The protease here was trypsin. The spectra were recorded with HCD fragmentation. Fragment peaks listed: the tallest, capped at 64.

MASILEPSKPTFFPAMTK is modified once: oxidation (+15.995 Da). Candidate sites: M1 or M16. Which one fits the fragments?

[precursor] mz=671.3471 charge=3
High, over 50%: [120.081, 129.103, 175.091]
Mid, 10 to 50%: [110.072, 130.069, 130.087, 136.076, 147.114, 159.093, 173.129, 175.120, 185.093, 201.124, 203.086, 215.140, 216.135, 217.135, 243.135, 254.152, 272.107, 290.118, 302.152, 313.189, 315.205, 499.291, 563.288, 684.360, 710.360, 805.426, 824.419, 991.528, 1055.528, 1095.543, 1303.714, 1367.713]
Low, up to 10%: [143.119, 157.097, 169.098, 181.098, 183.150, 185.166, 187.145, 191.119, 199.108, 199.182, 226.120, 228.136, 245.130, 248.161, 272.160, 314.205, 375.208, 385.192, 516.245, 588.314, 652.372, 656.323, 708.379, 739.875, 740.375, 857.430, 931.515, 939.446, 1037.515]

Take b2 at 203.086, y5 at 563.288 and y9 at 1055.528: this evidence fits M16 and not M1. Site: M16. Peptide: MASILEPSKPTFFPAM[Oxidation]TK.

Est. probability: 0.99
Assigned peaks: 129.103 [y1-18], 175.091 [a2], 120.081 [Imm-F], 1055.528 [y9], 313.189 [int(PSK)], 563.288 [y5], 203.086 [b2], 991.528 [y9-64], 272.107 [b3-18], 290.118 [b3], 147.114 [y1], 684.360 [y12^2], 499.291 [y5-64], 130.087 [y1-17], 710.360 [y6], 805.426 [y14^2], 1367.713 [y12], 254.152 [int(ASI-18)], 1303.714 [y12-64], 385.192 [b4-18], 740.375 [y13-17^2], 739.875 [y13-18^2], 248.161 [y2], 857.430 [y7], 272.160 [int(ASI)], 1037.515 [y9-18]